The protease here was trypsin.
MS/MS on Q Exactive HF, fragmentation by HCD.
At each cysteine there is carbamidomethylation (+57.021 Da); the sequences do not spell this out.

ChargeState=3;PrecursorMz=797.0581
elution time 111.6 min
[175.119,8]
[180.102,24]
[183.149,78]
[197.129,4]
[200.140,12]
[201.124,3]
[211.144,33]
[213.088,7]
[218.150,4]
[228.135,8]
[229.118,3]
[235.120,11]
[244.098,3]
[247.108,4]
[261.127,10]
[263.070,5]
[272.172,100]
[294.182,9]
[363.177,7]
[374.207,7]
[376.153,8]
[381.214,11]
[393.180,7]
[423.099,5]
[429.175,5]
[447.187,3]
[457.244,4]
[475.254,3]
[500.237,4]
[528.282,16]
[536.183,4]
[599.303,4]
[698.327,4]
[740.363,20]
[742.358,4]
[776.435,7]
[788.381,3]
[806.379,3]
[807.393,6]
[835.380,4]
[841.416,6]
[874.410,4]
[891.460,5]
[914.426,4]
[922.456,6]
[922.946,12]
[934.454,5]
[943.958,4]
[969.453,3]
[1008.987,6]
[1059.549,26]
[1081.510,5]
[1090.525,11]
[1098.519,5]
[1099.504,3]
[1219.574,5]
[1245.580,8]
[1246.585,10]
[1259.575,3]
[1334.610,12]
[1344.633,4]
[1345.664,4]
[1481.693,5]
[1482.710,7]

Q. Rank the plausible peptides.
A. PIYTAPHQHVFEQTPDFSFK
Probability correct: 0.99
Other candidates: none found

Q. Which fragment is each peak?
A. 183.15: a2, 211.14: b2, 740.36: y6, 528.28: y4, 922.95: b16-NH3++, 381.21: y3, 1246.59: y10 iso1, 294.18: y2, 1245.58: y10, 374.21: b3, 363.18: internal PHQ, 922.46: y15++, 841.42: y7, 1481.69: y12, 1081.51: y18-NH3++, 1098.52: y9, 1344.63: y11, 457.24: b4-H2O, 599.30: internal PHQHV, 500.24: internal PHQH, 475.25: b4, 447.19: internal PDFS

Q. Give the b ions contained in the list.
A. b2, b3 and b4.

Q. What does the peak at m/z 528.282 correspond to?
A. m/z 528.282 is assigned as y4, that is, the last 4 residues (FSFK), charge 1+.

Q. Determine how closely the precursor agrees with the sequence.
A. -0.6 ppm, based on a calculated m/z of 797.0586.